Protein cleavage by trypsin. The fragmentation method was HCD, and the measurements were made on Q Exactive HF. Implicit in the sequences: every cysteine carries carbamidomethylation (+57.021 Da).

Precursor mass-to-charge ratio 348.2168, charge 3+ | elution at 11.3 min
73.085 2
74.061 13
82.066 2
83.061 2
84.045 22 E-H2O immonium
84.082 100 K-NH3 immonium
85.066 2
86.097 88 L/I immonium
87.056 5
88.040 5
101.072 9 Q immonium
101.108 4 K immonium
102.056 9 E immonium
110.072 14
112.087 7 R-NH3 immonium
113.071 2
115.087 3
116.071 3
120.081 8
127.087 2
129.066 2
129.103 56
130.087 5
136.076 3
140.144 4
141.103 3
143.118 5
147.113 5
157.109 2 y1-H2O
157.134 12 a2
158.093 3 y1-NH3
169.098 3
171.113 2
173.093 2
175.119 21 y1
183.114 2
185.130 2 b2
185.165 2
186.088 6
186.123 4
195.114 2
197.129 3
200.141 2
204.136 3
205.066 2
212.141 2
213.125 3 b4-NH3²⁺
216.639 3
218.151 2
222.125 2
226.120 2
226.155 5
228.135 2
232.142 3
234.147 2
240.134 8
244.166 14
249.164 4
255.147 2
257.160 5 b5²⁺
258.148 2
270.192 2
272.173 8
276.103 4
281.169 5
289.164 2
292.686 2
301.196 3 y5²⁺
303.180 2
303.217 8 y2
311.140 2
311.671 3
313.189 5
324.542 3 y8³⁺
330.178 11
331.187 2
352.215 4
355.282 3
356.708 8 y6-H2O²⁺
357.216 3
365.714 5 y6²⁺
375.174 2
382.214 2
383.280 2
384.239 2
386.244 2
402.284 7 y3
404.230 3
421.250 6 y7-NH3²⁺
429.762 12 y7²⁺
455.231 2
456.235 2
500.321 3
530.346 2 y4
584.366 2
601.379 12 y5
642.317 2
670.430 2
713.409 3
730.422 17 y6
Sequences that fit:
1. ALKEAQVKR (confidence 0.99)
Elemental formula: C45H83N15O13 | Calculated monoisotopic mass: 1041.6295 Da | Error: -0.9 ppm | Explained intensity: 53% | Backbone bonds with an ion: 8 of 8 | Measured neutral mass: 1041.629 Da